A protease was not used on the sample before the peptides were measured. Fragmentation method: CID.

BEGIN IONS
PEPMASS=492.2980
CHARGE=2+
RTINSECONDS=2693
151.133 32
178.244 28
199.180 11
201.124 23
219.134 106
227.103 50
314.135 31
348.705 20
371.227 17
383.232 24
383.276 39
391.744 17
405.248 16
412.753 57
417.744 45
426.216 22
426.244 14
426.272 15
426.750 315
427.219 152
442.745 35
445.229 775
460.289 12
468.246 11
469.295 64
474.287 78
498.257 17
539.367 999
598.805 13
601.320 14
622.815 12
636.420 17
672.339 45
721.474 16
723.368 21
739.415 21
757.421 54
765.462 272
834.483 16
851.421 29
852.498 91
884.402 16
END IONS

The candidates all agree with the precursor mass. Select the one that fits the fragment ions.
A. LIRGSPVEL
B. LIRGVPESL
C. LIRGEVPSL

B.

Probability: 99%
Peak identities: 219.134 = y2, 445.229 = y4, 601.320 = y6, 757.421 = y7, 383.276 = b3, 539.367 = b5, 636.420 = b6, 765.462 = b7, 383.232 = b7++, 852.498 = b8, 426.750 = b8++, 201.124 = y2-H2O, 427.219 = y4-H2O, 739.415 = y7-H2O, 834.483 = b8-H2O, 417.744 = b8-H2O++, 199.180 = a2, 227.103 = internal-PE, 314.135 = internal-PES